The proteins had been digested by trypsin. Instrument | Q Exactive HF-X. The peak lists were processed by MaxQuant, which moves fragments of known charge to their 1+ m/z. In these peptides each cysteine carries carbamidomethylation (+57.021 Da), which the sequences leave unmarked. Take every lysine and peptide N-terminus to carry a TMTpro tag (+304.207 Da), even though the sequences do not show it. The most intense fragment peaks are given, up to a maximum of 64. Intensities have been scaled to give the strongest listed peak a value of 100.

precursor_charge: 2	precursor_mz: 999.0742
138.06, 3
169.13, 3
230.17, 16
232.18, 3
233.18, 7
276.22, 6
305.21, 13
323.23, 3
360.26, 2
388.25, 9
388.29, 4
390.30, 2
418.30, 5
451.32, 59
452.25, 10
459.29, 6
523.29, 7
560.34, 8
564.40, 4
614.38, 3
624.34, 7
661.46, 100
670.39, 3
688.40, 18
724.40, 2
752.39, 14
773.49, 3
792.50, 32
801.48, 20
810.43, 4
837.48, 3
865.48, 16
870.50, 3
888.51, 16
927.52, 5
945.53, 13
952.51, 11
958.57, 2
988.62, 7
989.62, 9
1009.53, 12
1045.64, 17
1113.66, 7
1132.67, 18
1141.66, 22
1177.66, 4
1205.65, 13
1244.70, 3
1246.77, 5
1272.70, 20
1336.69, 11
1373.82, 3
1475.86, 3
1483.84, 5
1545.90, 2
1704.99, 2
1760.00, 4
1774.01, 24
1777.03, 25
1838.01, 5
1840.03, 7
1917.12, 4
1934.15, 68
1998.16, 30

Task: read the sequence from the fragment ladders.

In neutral form, the 2+ precursor at m/z 999.0742 has a mass of 1996.134 Da.

y ladder, read from the C-terminal end, beginning with water plus a proton (19.018):
y1 451.32: +432.30 = K(+304.21)
y2 564.40: +113.08 = L/I
y3 661.46: +97.06 = P
y4 792.50: +131.04 = M
y6 988.62: +196.12 = a gap consistent with P + V
y7 1045.64: +57.02 = G
y8 1132.67: +87.03 = S
y10 1373.82: +241.15 = a gap consistent with L/I + Q
y12 1545.90: +172.08 = a gap consistent with A + T
Interval from the last y ion to the full peptide (MH+): 451.24 = M(+15.99) with the terminal +304.21

Starting from a proton (1.007), the b series reads from the N-terminus:
b1 452.25: +451.24 = M(+15.99) with the terminal +304.21
b2 523.29: +71.04 = A
b3 624.34: +101.05 = T
b4 752.39: +128.05 = Q
b5 865.48: +113.09 = L/I
b6 952.51: +87.03 = S
b7 1009.53: +57.02 = G
b9 1205.65: +196.12 = a gap consistent with P + V
b10 1336.69: +131.04 = M
Step from the final b ion to the whole peptide (MH+ - H2O): 642.44 = a gap, left open

The steps fix M(+15.99)ATQLSG[196.12 Da]MPLK, where a mass stands for residues that they leave open. L stands for leucine or isoleucine, which have the same mass.

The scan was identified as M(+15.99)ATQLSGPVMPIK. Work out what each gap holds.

196.12 Da is PV, whose residues add up to 196.121.
The whole peptide comes to 1996.135 Da, against 1996.134 measured.

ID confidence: 99%
Peaks accounted for: 305.21 [cleaved tag] | 451.32 [y1] | 452.25 [b1] | 459.29 [b2-CH4SO] | 523.29 [b2] | 560.34 [b3-CH4SO] | 564.40 [y2] | 624.34 [b3] | 661.46 [y3] | 688.40 [b4-CH4SO] | 724.40 [a4] | 752.39 [b4] | 792.50 [y4] | 801.48 [b5-CH4SO] | 837.48 [a5] | 865.48 [b5] | 888.51 [b6-CH4SO] | 945.53 [b7-CH4SO] | 952.51 [b6] | 988.62 [y6] | 1009.53 [b7] | 1045.64 [y7] | 1132.67 [y8] | 1141.66 [b9-CH4SO] | 1177.66 [a9] | 1205.65 [b9] | 1272.70 [b10-CH4SO] | 1336.69 [b10] | 1373.82 [y10] | 1545.90 [y12]